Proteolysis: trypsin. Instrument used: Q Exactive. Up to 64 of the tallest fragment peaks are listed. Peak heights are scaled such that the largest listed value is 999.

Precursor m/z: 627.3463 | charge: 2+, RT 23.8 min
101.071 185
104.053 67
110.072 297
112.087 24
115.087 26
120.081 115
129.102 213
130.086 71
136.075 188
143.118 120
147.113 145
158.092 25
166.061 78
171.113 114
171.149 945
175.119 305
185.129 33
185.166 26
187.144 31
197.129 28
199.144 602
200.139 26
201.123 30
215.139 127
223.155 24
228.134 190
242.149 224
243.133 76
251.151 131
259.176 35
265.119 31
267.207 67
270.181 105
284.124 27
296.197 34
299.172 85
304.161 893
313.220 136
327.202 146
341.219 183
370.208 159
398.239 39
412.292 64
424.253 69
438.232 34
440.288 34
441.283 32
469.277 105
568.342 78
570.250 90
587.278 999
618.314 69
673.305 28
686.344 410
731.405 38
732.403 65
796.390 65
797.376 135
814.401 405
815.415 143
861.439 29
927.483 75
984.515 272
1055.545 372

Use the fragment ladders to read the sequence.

The precursor at m/z 627.3463 with charge 2+ has a neutral mass of 1252.678 Da.

The y ladder begins at 19.018 (water plus a proton) and is read from the C-terminus:
y1 175.119: +156.101 = R
y2 304.161: +129.042 = E
y? 587.278: +283.117 = possibly P + W (order not shown)
y? 686.344: +99.066 = V
y? 814.401: +128.057 = Q
y? 927.483: +113.082 = L/I
y? 984.515: +57.032 = G
y? 1055.545: +71.030 = A
The whole peptide (MH+) lies 198.14 above the last y ion, matching a mass that would fit V + V

b series, reading in from the N-terminus, initial value a proton (1.007):
b2 199.144: +198.137 = a mass that would fit V + V
b3 270.181: +71.037 = A
b4 327.202: +57.021 = G
b5 440.288: +113.086 = L/I
b6 568.342: +128.054 = Q

These steps get as far as [198.137]AGLQV[283.117]ER, leaving the gaps open. Each L may be isoleucine.

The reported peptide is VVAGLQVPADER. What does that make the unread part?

198.137 = VV (calculated 198.137)
283.117 = PAD (calculated 283.117)
Whole peptide: calculated 1252.678 Da, measured 1252.678.

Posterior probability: 99%
Interpreted peaks: 101.071 [Imm-Q] | 112.087 [Imm-R-NH3] | 143.118 [internal VA-CO] | 158.092 [y1-NH3] | 171.113 [internal VA] | 171.149 [a2] | 175.119 [y1] | 197.129 [internal VP] | 199.144 [b2] | 200.139 [internal QV-CO] | 228.134 [internal QV] | 242.149 [internal LQ] | 270.181 [b3] | 284.124 [internal PAD] | 299.172 [internal GLQ] | 304.161 [y2] | 327.202 [b4] | 341.219 [internal LQV] | 370.208 [internal AGLQ] | 398.239 [internal GLQV] | 412.292 [a5] | 440.288 [b5] | 568.342 [b6] | 570.250 [y5-NH3] | 587.278 [y5] | 686.344 [y6] | 796.390 [y7-H2O] | 797.376 [y7-NH3] | 814.401 [y7] | 927.483 [y8] | 984.515 [y9] | 1055.545 [y10]